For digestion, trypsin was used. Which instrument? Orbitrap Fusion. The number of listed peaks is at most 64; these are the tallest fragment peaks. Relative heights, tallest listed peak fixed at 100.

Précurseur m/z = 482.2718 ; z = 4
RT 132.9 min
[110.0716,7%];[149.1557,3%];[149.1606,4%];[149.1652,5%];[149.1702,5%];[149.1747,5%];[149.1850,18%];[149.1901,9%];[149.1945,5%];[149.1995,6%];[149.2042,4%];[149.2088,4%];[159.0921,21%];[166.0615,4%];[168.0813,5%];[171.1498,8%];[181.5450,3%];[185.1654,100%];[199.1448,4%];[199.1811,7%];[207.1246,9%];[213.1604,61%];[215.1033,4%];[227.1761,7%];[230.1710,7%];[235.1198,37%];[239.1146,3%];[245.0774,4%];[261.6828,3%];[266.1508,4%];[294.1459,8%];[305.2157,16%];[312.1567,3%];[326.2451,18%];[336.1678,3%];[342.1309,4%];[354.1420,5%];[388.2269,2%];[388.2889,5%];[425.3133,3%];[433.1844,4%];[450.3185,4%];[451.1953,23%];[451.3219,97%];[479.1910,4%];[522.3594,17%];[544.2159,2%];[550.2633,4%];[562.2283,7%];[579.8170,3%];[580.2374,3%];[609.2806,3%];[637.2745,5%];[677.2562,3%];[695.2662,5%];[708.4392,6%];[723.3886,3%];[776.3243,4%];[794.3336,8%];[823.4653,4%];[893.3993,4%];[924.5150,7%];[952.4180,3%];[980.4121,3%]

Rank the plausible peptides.
VLLVVDEPHTDWAK[+304.2071] - 99%

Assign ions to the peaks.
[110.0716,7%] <imm. H>;[149.1557,3%] <unassigned>;[149.1606,4%] <unassigned>;[149.1652,5%] <unassigned>;[149.1702,5%] <unassigned>;[149.1747,5%] <unassigned>;[149.1850,18%] <unassigned>;[149.1901,9%] <unassigned>;[149.1945,5%] <unassigned>;[149.1995,6%] <unassigned>;[149.2042,4%] <unassigned>;[149.2088,4%] <unassigned>;[159.0921,21%] <imm. W>;[166.0615,4%] <unassigned>;[168.0813,5%] <unassigned>;[171.1498,8%] <internal VV-CO>;[181.5450,3%] <unassigned>;[185.1654,100%] <a2>;[199.1448,4%] <internal VV>;[199.1811,7%] <internal LL-CO>;[207.1246,9%] <internal PH-CO>;[213.1604,61%] <b2>;[215.1033,4%] <internal VD>;[227.1761,7%] <internal LL>;[230.1710,7%] <unassigned>;[235.1198,37%] <internal PH>;[239.1146,3%] <internal HT>;[245.0774,4%] <internal DE>;[261.6828,3%] <y2++>;[266.1508,4%] <unassigned>;[294.1459,8%] <unassigned>;[305.2157,16%] <cleaved tag>;[312.1567,3%] <unassigned>;[326.2451,18%] <b3>;[336.1678,3%] <internal PHT>;[342.1309,4%] <internal DEP>;[354.1420,5%] <internal HTD>;[388.2269,2%] <unassigned>;[388.2889,5%] <unassigned>;[425.3133,3%] <b4>;[433.1844,4%] <unassigned>;[450.3185,4%] <unassigned>;[451.1953,23%] <internal PHTD>;[451.3219,97%] <y1>;[479.1910,4%] <internal DEPH>;[522.3594,17%] <y2>;[544.2159,2%] <unassigned>;[550.2633,4%] <unassigned>;[562.2283,7%] <unassigned>;[579.8170,3%] <y7++>;[580.2374,3%] <unassigned>;[609.2806,3%] <unassigned>;[637.2745,5%] <internal PHTDW>;[677.2562,3%] <unassigned>;[695.2662,5%] <unassigned>;[708.4392,6%] <y3>;[723.3886,3%] <unassigned>;[776.3243,4%] <unassigned>;[794.3336,8%] <unassigned>;[823.4653,4%] <y4>;[893.3993,4%] <unassigned>;[924.5150,7%] <y5>;[952.4180,3%] <unassigned>;[980.4121,3%] <unassigned>

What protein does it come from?
Synapsin-2 (Syn2, Q64332), residues 116 to 129.